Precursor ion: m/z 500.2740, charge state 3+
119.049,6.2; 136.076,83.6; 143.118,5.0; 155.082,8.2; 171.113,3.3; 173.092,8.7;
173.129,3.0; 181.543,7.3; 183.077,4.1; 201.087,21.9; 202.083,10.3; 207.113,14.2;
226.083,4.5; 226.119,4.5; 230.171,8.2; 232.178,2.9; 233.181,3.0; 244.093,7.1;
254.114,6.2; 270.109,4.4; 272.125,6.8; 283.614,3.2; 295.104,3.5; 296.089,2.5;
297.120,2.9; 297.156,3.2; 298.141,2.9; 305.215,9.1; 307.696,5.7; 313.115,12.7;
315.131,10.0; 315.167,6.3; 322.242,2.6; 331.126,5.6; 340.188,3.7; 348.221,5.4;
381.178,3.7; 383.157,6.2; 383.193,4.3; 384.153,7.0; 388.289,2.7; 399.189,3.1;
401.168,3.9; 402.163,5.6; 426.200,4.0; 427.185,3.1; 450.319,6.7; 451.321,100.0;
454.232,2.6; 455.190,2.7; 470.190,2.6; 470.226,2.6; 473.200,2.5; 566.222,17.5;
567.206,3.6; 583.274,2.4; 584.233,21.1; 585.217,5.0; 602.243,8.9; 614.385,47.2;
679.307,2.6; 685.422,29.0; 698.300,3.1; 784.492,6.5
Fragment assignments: 451.321: y1 +K[TMTpro]; 614.385: y2 +Y; 307.696: y2 2+; 685.422: y3 +A; 784.492: y4 +V; 201.087: b2 +EA; 272.125: b3 +A; 401.168: b4 +E; 602.243: b6 +NS; 183.077: b2-H2O; 254.114: b3-H2O; 383.157: b4-H2O; 584.233: b6-H2O; 585.217: b6-NH3; 698.300: b7-NH3; 173.092: a2; 143.118: int. VA-CO; 171.113: int. VA; 202.083: int. NS; 226.083: int. EN-H2O; 244.093: int. EN; 297.120: int. AEN-H2O; 297.156: int. NSL-H2O; 313.115: int. ENS-H2O; 315.131: int. AEN; 315.167: int. NSL; 331.126: int. ENS; 402.163: int. AENS; 136.076: imm. Y; 305.215: tag ion
Shortlist:
* EAAENSLVAYK[TMTpro], almost certain, 99%
Modified residues: a TMTpro tag on K11; Explained intensity: 74%; Bonds covered: 8 of 10; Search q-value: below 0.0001; Source protein: 14-3-3 protein epsilon (Ywhae, P62259); Protein positions: 143-153; Neutral mass: 1497.800 Da; Order taken from the database: E1-A2, N5-S6

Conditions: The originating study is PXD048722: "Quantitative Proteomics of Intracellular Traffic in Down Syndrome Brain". The material is from Mus musculus. The sample: strain: Ts65Dn x B6C3F1 offspring; material: cerebral cortex synaptic fraction; extract: Triton-insoluble synaptic fraction. Digest: trypsin. Data were collected on Orbitrap Fusion.